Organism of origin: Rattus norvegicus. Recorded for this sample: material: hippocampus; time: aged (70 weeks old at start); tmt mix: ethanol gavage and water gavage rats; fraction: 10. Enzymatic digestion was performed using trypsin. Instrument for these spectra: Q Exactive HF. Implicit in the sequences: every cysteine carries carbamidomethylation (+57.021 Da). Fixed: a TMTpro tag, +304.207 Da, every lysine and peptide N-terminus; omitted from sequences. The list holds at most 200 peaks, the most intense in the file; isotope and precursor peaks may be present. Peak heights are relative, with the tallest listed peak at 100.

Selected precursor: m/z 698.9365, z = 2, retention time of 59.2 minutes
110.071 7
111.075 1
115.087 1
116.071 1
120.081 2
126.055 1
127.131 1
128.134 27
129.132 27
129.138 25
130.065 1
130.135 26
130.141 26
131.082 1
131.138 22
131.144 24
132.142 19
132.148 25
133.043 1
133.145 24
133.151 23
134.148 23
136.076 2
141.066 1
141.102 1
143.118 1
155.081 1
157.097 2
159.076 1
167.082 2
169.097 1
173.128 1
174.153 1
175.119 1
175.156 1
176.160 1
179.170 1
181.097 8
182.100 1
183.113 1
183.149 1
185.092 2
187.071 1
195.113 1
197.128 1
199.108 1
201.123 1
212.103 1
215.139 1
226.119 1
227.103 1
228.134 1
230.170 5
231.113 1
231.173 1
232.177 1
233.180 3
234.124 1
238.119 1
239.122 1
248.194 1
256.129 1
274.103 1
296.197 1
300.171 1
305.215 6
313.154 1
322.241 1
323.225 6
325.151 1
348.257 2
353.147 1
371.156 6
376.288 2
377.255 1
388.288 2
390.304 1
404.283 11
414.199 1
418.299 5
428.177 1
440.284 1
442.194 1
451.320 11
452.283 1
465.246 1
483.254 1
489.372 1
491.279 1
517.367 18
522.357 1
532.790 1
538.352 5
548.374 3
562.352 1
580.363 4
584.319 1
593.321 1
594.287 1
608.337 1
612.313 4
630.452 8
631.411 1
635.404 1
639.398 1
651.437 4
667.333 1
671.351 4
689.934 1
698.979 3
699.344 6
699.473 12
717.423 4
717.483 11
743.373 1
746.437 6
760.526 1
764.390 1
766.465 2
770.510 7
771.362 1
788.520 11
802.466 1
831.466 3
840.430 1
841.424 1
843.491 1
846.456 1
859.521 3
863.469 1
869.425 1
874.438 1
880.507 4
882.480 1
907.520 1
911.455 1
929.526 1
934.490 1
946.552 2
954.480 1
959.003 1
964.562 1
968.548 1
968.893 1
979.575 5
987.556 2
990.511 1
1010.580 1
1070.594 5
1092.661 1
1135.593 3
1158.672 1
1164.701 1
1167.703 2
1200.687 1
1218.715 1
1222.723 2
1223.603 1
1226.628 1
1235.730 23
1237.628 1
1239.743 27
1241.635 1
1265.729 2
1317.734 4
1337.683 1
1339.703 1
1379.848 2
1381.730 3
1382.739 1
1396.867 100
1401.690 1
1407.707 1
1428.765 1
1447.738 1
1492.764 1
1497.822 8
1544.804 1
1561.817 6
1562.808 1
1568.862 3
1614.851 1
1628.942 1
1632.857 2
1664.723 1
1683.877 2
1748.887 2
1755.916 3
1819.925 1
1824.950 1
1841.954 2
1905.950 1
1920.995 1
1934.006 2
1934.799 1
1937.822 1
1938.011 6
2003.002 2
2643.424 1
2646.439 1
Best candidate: LVNDLSK
Match confidence: confident
Formula: C50[13C]14H111N11[15N]4O18 | Precursor mass error: +0.1 ppm | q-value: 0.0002 | Order not fixed by the main ion series: none
Explained peaks:
1396.867 → p
128.134 → tag reporter
129.132 → tag reporter
130.135 → tag reporter
130.141 → tag reporter
132.148 → tag reporter
129.138 → tag reporter
133.145 → tag reporter
131.144 → tag reporter
133.151 → tag reporter
134.148 → tag reporter
131.138 → tag reporter
132.142 → tag reporter
517.367 → b2
451.320 → y1
746.437 → b4
305.215 → tag ion
418.299 → b1
979.575 → y6
538.352 → y2
880.507 → y5
651.437 → y3
859.521 → b5
946.552 → b6
766.465 → y4
631.411 → b3
689.934 → p-H2O²⁺
390.304 → a1
489.372 → a2
929.526 → b6-NH3
127.131 → tag reporter